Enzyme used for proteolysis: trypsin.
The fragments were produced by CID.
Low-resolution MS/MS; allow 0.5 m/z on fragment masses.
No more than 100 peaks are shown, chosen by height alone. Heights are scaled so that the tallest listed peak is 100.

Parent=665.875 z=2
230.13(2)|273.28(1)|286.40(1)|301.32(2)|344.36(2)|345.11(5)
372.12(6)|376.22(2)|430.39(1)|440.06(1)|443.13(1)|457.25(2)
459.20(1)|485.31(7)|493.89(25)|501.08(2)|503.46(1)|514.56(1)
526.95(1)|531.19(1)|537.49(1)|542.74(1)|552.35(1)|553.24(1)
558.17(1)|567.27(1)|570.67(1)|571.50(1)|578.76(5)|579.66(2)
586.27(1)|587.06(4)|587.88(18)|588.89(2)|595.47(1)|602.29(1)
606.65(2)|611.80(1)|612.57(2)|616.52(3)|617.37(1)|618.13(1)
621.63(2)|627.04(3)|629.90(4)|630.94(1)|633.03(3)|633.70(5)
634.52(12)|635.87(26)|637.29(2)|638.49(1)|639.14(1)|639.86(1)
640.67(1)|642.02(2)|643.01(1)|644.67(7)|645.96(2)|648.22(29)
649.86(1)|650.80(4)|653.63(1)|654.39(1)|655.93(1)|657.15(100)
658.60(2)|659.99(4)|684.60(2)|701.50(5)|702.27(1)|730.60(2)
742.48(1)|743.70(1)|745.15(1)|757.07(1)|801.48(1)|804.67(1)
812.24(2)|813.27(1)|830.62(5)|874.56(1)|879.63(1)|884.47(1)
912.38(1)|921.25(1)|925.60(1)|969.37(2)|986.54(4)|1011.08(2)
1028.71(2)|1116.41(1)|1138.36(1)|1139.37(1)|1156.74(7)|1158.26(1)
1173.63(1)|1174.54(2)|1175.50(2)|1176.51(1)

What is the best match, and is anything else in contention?
[+229.1629]-DRELWVQR, probable, 95%

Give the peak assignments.
345.11 = b1; 493.89 = y7++; 657.15 = precursor-H2O++; 701.50 = y5; 830.62 = y6; 986.54 = y7; 1156.74 = b7

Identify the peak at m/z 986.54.
The ion at m/z 986.54 is y7, corresponding to the last 7 residues (RELWVQR), charge 1+.

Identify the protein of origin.
Ubiquitin-fold modifier-conjugating enzyme 1 (UFC1, Q9Y3C8, Homo sapiens), residues 24 to 31 (not unique: other genes encoding it, 1).

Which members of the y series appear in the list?
y5, y6 and y7.

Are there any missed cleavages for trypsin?
1 missed, following R2.